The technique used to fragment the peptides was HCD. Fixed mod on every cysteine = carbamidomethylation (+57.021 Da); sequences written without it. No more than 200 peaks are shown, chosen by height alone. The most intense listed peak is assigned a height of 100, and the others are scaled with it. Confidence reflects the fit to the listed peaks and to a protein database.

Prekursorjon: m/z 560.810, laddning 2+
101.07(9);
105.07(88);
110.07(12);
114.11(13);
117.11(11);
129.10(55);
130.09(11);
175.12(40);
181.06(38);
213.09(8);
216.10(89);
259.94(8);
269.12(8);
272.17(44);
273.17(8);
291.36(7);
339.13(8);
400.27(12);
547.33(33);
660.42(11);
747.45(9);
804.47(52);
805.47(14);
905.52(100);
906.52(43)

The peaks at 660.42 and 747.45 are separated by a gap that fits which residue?
Delta = 87.03; match: serine (S) (residue mass 87.03).

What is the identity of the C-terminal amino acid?
R = arginine.

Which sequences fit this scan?
SQTGSLFKPR
Probability: 0.99
Also possible: nothing close

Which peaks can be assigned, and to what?
y1 at 175.12, y2 at 272.17, y3 at 400.27, y4 at 547.33, y5 at 660.42, y6 at 747.45, y7 at 804.47, y8 at 905.52, b2 at 216.10, Q immonium at 101.07, y7 isotope at 805.47, y8 isotope at 906.52

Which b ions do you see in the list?
b2.

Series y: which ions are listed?
y1, y2, y3, y4, y5, y6, y7 and y8.